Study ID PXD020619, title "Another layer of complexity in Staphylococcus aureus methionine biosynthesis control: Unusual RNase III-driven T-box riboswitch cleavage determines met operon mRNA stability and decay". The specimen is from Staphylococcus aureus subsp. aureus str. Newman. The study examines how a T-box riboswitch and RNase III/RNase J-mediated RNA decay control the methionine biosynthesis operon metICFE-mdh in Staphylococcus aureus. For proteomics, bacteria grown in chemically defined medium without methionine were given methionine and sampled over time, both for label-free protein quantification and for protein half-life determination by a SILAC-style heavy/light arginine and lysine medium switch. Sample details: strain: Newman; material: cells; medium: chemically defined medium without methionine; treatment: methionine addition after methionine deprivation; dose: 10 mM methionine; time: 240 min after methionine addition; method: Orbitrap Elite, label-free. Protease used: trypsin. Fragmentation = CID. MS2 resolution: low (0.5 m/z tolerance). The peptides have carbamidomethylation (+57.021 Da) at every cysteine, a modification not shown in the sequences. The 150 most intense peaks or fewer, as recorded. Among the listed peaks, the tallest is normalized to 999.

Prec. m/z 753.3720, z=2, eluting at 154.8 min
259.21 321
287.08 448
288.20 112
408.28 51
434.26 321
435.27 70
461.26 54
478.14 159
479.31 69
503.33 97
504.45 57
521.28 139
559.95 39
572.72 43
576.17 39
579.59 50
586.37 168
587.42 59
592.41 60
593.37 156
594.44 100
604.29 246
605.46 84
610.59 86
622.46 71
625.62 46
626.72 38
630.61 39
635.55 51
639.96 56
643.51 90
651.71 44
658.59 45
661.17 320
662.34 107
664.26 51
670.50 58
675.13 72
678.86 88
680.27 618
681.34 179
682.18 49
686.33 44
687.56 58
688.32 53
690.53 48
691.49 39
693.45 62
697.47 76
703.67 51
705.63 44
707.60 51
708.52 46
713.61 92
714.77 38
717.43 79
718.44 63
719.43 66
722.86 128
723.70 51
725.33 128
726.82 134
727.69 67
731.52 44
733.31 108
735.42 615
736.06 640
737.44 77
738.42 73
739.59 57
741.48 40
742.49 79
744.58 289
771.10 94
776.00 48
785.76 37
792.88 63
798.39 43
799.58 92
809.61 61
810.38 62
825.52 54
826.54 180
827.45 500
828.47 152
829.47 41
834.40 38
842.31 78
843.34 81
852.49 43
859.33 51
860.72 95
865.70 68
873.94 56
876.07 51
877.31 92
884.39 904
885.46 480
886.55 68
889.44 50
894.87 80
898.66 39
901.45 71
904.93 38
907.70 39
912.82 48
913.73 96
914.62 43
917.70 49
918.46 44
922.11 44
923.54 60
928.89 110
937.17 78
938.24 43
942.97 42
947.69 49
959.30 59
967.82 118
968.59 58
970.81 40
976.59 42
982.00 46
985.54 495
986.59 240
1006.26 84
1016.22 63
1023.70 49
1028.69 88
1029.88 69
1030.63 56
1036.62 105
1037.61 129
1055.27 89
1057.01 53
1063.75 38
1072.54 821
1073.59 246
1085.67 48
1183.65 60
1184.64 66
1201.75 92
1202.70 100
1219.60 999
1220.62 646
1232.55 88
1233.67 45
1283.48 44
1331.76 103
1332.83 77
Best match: [Delta:H(2)C(2)]-IFFSTGFSDGFVR
Probability correct: 75%
Observed mass: 1504.729 Da
Matched peaks: a2 at 259.21, b2 at 287.08, b3 at 434.26, b3+i at 435.27, y4-NH3 at 461.26, b4-H2O at 503.33, b4 at 521.28, y5 at 593.37, b5-H2O at 604.29, b5-H2O+i at 605.46, y11(2+) at 610.59, y6 at 680.27, y6+i at 681.34, p-H2O(2+) at 744.58, y7-NH3 at 810.38, b7 at 826.54, y7 at 827.45, y7+i at 828.47, y8 at 884.39, y8+i at 885.46, y9 at 985.54, y9+i at 986.59, y10 at 1072.54, y10+i at 1073.59, y11 at 1219.60, y11+i at 1220.62, b11 at 1232.55, b11+i at 1233.67, b12 at 1331.76, b12+i at 1332.83